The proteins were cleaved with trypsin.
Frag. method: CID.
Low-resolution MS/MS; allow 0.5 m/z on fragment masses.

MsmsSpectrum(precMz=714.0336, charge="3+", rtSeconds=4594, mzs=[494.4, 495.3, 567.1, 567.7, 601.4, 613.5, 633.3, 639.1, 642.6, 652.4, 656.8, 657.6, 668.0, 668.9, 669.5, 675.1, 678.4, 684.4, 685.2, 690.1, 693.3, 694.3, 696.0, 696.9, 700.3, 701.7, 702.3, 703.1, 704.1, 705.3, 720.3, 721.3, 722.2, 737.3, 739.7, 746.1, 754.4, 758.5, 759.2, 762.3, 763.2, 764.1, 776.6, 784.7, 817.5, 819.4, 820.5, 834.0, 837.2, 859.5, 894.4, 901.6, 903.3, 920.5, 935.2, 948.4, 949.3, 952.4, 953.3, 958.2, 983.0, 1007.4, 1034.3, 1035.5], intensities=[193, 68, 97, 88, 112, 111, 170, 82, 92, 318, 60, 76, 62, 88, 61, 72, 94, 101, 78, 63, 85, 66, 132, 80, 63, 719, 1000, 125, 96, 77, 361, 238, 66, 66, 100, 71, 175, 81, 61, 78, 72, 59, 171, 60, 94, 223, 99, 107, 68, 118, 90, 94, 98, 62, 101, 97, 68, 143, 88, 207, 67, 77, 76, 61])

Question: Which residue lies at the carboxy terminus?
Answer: Arginine, written R.

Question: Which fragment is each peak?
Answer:
b13-H2O(2+) or y13-H2O(2+): 701.7
y6: 720.3
b12-H2O(2+): 652.4
y7: 819.4
b14(2+): 754.4
y5: 633.3
b8: 935.2
y7 isotope: 820.5
y9: 1007.4
b9: 1034.3
y8: 920.5
b9 isotope: 1035.5

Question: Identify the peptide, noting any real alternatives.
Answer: AEVEEYDVVVSTVSPTFIR, probability 99%

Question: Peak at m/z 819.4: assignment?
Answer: Peak at m/z 819.4, assigned y7: the last 7 residues (VSPTFIR), charge 1+.

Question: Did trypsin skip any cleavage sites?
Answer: Missed cleavages: none.

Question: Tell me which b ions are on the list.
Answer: b8, b9 and b14.

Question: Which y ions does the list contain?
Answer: y5, y6, y7, y8 and y9.